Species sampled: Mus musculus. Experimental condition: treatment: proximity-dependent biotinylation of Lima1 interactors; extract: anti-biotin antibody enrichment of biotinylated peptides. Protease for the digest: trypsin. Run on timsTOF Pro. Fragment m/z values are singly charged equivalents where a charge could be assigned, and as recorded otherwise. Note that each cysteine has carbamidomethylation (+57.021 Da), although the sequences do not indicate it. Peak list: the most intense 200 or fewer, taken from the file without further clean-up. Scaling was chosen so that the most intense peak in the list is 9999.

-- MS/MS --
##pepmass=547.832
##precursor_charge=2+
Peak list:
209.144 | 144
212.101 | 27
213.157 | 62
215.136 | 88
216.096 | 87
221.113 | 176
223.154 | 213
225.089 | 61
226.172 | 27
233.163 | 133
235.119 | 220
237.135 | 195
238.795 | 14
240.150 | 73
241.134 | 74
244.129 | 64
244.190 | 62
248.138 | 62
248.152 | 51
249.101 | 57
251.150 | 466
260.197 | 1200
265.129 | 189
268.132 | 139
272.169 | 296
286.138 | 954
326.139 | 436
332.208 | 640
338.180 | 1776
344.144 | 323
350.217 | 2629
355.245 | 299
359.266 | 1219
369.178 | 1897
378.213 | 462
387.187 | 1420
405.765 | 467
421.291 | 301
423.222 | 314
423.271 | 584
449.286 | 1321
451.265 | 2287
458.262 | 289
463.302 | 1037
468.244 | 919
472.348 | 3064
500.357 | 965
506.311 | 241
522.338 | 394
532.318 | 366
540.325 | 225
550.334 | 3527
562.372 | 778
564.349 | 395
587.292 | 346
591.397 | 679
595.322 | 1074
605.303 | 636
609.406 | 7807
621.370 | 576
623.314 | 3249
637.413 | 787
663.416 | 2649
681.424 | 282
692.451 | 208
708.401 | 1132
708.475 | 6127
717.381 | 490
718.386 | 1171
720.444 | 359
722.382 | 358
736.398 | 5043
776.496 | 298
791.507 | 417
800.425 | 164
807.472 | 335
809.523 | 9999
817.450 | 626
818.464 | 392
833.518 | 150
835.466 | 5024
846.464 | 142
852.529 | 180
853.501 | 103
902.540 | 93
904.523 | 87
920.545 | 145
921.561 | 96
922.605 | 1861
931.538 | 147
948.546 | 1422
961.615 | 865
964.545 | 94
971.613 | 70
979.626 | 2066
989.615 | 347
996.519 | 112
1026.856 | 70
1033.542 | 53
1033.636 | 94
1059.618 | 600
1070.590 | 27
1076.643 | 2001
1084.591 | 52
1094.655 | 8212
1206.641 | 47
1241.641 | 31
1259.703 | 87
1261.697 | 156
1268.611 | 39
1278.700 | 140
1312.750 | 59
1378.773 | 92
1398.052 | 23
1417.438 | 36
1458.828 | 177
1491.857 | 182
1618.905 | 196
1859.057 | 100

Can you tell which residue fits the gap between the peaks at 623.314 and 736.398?
It works out to 113.084, which fits leucine or isoleucine (L/I) (residue mass 113.084).

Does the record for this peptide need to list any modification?
No, nothing to report.

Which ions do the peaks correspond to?
213.157 (int LV), 223.154 (int HL-CO), 237.135 (int VH), 251.150 (int HL), 260.197 (y2+), 268.132 (b3-H2O+), 286.138 (b3+), 338.180 (int TVH), 350.217 (int VHL), 359.266 (y3+), 369.178 (b4-H2O+), 387.187 (b4+), 449.286 (int VHLV), 451.265 (int LTVH), 463.302 (int HLVI), 468.244 (b5-H2O+), 472.348 (y4+), 595.322 (a6+), 605.303 (b6-H2O+), 609.406 (y5+), 623.314 (b6+), 708.401 (a7+), 708.475 (y6+), 718.386 (b7-H2O+), 736.398 (b7+), 791.507 (y7-H2O+), 807.472 (a8+), 809.523 (y7+), 817.450 (b8-H2O+), 835.466 (b8+), 922.605 (y8+), 948.546 (b9+), 961.615 (y9-H2O+), 979.626 (y9+), 1094.655 (prec+)

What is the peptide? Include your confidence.
1. DGLTVHLVIK (very high)

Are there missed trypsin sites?
No, none.